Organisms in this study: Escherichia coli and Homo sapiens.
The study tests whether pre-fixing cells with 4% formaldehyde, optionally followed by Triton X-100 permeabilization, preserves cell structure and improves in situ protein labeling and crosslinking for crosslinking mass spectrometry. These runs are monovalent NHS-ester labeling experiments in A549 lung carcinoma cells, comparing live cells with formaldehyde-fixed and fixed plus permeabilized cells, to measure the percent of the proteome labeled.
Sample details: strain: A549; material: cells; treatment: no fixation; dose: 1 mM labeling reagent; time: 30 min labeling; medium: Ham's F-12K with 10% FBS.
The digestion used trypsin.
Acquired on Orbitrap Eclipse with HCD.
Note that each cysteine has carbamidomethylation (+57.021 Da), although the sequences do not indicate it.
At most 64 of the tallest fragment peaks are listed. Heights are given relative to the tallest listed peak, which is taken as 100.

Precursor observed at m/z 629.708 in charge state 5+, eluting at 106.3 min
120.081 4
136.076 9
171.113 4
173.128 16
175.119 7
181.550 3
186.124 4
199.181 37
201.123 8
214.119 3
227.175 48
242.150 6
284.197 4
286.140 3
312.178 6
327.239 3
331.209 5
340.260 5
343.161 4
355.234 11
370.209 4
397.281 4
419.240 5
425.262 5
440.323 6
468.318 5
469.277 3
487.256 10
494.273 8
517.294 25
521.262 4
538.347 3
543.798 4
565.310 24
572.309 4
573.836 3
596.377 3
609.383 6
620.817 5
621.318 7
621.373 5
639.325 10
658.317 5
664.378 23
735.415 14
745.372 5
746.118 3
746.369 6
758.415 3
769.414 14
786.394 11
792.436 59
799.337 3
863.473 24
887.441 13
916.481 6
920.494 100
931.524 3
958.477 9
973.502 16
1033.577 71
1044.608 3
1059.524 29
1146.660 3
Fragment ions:
* 175.119 = y1+
* 658.317 = y6+
* 799.337 = b7+
* 120.081 = Imm-F
* 136.076 = Imm-Y
Peptide candidates:
1) YGGRDYSLDEFEANKILHQHLGAPEER, toss-up
Measured neutral mass: 3143.504 Da
Another precursor seems to contribute: LLLGAGAVAYGVR (2+), giving b2+ 227.175, y3+ 331.209, b3+ 340.260, b4+ 397.281, b5+ 468.318, y4+ 494.273, y5+ 565.310, b7+ 596.377, y6+ 664.378, y7+ 735.415, y8+ 792.436, y9+ 863.473, y10+ 920.494, y11+ 1033.577, y12+ 1146.660